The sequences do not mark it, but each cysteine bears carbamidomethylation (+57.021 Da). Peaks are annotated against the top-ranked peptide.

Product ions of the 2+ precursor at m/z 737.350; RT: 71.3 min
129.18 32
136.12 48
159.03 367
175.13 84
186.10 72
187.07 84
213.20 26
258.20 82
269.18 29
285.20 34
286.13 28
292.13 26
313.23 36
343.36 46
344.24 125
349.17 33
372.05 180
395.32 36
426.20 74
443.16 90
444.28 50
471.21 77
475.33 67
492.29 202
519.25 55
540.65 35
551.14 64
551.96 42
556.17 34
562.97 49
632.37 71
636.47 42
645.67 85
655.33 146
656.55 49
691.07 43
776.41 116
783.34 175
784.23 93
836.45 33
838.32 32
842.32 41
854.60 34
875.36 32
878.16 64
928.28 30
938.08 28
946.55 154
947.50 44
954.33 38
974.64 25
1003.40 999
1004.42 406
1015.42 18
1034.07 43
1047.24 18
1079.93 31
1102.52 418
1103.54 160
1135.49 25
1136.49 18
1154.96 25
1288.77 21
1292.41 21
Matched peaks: 175.13 y1 | 395.32 y3 | 492.29 y4 | 655.33 y5 | 783.34 y6 | 946.55 y7 | 1003.40 y8 | 1102.52 y9 | 186.10 b3 | 372.05 b4 | 471.21 b5 | 1136.49 b11 | 344.24 a4 | 443.16 a5 | 136.12 Y immonium | 159.03 W immonium | 784.23 y6+i | 947.50 y7+i | 1004.42 y8+i | 1103.54 y9+i
Top candidate: GGAWVGYQYPGYR
Estimated probability: 0.99
Alternatives: n/a
Mods: none
Bond coverage: 10 of 12
Termini: one end was not made by the enzyme

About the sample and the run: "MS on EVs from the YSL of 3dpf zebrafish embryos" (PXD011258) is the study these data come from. Sample species: Danio rerio. Conditions of this sample: material: extracellular vesicles. Digestion: trypsin. Setup: LTQ Orbitrap, HCD. The fragment scans are low resolution (about ±0.5 m/z).